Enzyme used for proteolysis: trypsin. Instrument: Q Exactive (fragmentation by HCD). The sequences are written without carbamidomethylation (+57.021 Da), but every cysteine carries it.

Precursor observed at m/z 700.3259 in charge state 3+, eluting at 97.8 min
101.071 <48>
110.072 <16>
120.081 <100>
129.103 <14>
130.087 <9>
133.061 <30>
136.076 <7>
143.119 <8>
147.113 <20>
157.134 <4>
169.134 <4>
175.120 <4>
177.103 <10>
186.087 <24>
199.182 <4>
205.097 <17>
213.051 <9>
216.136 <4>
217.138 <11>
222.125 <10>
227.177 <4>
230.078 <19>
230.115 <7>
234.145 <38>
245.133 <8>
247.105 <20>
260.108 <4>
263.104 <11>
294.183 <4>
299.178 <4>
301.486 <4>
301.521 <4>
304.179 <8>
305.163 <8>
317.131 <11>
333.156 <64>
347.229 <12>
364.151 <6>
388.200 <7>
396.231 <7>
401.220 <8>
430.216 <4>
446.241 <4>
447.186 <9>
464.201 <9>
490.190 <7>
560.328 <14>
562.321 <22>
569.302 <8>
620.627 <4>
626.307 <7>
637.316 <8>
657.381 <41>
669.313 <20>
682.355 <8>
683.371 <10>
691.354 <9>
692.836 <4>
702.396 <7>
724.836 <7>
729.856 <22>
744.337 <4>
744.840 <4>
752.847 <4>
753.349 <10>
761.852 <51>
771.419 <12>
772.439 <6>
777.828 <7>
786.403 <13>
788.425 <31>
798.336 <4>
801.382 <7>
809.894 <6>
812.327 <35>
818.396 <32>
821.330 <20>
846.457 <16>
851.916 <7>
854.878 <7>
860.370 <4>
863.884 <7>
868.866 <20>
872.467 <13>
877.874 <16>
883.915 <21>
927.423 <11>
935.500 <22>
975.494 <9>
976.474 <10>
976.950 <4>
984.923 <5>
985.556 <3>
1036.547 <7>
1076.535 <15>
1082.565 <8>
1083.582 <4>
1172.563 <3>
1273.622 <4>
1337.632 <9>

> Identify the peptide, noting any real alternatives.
{"FGQMLGQNM(ox)TEFHSQISK": "secure"}

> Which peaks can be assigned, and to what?
101.07	Q immonium
110.07	H immonium
120.08	F immonium
129.10	y1-18
130.09	y1-17
147.11	y1
177.10	a2
186.09	int GQ
205.10	b2
216.14	y2-18
217.14	int ML-28
234.15	y2
245.13	int ML
260.11	int QM
305.16	a3
317.13	int GQM
333.16	b3
347.23	y3
430.22	int GQML
464.20	b4
562.32	y5
637.32	y11-64^2+
669.31	y11^2+
682.36	y6-17
724.84	y12-17^2+
729.86	y13-64^2+
752.85	y13-18^2+
753.35	y13-17^2+
761.85	y13^2+
818.40	y14^2+
846.46	y7
851.92	y15-64^2+
883.92	y15^2+
975.49	y8
1076.54	y9
1273.62	y11-64
1337.63	y11

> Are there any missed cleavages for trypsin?
It has none.

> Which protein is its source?
Dynein heavy chain, cytosolic (DYNC1H1, F1NKL4, Gallus gallus), residues 1137 to 1154.

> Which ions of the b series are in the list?
b2, b3 and b4.